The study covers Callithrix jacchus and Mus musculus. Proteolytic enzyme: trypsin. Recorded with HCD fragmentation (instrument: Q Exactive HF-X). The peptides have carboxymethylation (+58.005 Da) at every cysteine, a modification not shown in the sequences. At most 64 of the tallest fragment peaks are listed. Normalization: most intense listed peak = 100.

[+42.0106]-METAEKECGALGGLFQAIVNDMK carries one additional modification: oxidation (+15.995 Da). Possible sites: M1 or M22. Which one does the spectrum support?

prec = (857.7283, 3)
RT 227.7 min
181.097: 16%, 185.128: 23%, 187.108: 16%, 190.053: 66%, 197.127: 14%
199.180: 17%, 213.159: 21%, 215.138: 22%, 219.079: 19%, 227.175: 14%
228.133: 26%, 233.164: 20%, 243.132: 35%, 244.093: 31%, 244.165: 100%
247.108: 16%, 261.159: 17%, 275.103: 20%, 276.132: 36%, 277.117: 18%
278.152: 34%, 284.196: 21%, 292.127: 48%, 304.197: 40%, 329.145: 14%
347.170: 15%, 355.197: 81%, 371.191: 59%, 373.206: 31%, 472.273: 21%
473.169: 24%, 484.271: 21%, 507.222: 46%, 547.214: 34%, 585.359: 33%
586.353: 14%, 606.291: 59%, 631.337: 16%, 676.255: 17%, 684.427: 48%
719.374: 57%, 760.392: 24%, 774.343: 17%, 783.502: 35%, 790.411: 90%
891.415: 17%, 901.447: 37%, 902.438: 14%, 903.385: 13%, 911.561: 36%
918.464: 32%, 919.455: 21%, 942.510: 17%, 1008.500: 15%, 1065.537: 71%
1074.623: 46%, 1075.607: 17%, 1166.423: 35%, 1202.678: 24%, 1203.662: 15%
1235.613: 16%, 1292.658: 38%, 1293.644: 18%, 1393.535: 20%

The modification is assigned to M1: [+42.0106]-M[+15.9949]ETAEKECGALGGLFQAIVNDMK. Take b1 at 190.053, y7 at 790.411 and y9 at 1065.537: this evidence fits M1 and not M22.

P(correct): 99%
Fragment ions: 190.05 is b1, 228.13 is int(LGG), 278.15 is y2, 284.20 is int(AIV), 329.15 is int(VND), 347.17 is int(FQA), 473.17 is b4-H2O, 507.22 is y4, 606.29 is y5, 719.37 is y6, 790.41 is y7, 901.45 is y8-NH3, 918.46 is y8, 1065.54 is y9, 1166.42 is b10, 1292.66 is y12